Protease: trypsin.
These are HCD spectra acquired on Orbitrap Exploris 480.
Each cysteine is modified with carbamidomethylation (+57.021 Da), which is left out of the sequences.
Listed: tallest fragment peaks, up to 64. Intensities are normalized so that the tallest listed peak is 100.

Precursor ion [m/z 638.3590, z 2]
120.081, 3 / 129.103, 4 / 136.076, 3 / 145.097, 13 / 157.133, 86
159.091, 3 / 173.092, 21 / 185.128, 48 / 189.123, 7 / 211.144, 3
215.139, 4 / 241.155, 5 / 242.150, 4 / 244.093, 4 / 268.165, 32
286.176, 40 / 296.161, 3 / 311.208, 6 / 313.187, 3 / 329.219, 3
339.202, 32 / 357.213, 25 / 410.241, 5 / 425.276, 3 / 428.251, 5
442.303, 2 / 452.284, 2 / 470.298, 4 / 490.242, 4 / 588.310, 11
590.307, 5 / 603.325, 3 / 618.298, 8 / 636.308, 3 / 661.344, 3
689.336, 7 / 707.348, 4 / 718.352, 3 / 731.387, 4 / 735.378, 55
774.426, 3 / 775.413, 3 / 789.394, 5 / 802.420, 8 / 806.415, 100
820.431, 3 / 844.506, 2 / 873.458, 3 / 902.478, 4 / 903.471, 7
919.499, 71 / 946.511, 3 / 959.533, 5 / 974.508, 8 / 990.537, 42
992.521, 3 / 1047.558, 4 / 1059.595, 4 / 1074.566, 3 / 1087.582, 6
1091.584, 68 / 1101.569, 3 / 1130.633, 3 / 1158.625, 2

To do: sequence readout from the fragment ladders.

For the precursor at m/z 638.3590 in charge state 2+, the neutral mass is 1274.703 Da.

The y ions, taken from the C-terminus, build up from water plus a proton (19.018):
y2 189.123: +170.105 = a gap, perhaps A + V, or G + L/I
y? 588.310: +399.187 = an unassigned stretch
y? 735.378: +147.068 = F
y? 806.415: +71.037 = A
y? 919.499: +113.084 = L/I
y? 990.537: +71.038 = A
y? 1091.584: +101.047 = T
Subtract the last y ion from the whole peptide (MH+): 184.13 = a gap, perhaps A + L/I

b series, N-terminal end first, starting from the mass of a proton (1.007):
b2 185.128: +184.121 = a gap, perhaps A + L/I
b3 286.176: +101.048 = T
b4 357.213: +71.037 = A
b5 470.298: +113.085 = L/I
b? 844.506: +374.208 = an unassigned stretch
b? 959.533: +115.027 = D
b? 1087.582: +128.049 = Q
b? 1158.625: +71.043 = A
Spacing between the final b ion and MH+ minus water: 99.08 = V

Given the precursor mass, the b ion at 844.506 and the y ion at 588.310 break bonds that are 156.10 apart: R

Partial sequence: [184.121]TALAFRDQAV. Any L could be I.

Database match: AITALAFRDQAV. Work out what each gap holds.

184.121: AI, 184.121 by calculation
Calculated mass 1274.698 Da; observed 1274.703 Da.

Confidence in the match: secure
Explained peaks: 189.123 [y2] | 588.310 [y5] | 735.378 [y6] | 806.415 [y7] | 919.499 [y8] | 990.537 [y9] | 1091.584 [y10] | 185.128 [b2] | 286.176 [b3] | 357.213 [b4] | 470.298 [b5] | 844.506 [b8] | 959.533 [b9] | 1087.582 [b10] | 1158.625 [b11] | 718.352 [y6-17] | 789.394 [y7-17] | 902.478 [y8-17] | 1074.566 [y10-17] | 268.165 [b3-18] | 339.202 [b4-18] | 452.284 [b5-18] | 157.133 [a2] | 329.219 [a4] | 442.303 [a5] | 1059.595 [a10] | 1130.633 [a11] | 145.097 [internal TA-28] | 173.092 [internal TA] | 215.139 [internal IT] | 244.093 [internal DQ] | 490.242 [internal AFRD] | 120.081 [imm F]